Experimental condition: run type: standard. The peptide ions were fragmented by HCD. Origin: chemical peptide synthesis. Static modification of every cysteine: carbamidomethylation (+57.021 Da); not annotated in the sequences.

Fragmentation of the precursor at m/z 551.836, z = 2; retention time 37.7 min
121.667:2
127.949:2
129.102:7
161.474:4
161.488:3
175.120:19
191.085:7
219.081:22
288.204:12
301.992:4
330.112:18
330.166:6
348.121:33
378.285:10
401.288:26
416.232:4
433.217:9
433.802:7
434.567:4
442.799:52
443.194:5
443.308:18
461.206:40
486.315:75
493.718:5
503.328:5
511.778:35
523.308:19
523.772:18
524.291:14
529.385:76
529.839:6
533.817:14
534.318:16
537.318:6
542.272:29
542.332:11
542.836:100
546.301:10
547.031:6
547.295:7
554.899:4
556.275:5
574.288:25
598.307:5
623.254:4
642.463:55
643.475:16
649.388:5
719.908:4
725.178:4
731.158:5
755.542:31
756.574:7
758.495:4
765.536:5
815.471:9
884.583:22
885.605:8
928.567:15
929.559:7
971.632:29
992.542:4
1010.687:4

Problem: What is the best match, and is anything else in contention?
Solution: MSELIKIIR
Probability correct: 99%
Next best: n/a

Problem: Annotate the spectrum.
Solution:
- y1, 175.12
- a2, 191.09
- b2, 219.08
- y2, 288.20
- b3-H2O, 330.11
- int. SEL, 330.17
- b3, 348.12
- y6^2, 378.29
- y3, 401.29
- y7-H2O^2, 433.80
- y7^2, 442.80
- b4-H2O, 443.19
- b4, 461.21
- y8^2, 486.32
- y4, 529.39
- parent-H2O^2, 542.84
- b5-H2O, 556.28
- b5, 574.29
- y5, 642.46
- y6, 755.54
- b7, 815.47
- y7, 884.58
- b8, 928.57
- y8, 971.63

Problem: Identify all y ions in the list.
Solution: y1, y2, y3, y4, y5, y6, y7 and y8.

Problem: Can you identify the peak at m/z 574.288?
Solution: At m/z 574.288: b5, corresponding to the first 5 residues (MSELI), charge 1+.

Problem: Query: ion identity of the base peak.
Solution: m/z: 542.836 | Ion: parent-H2O^2 | Description: the whole peptide after loss of water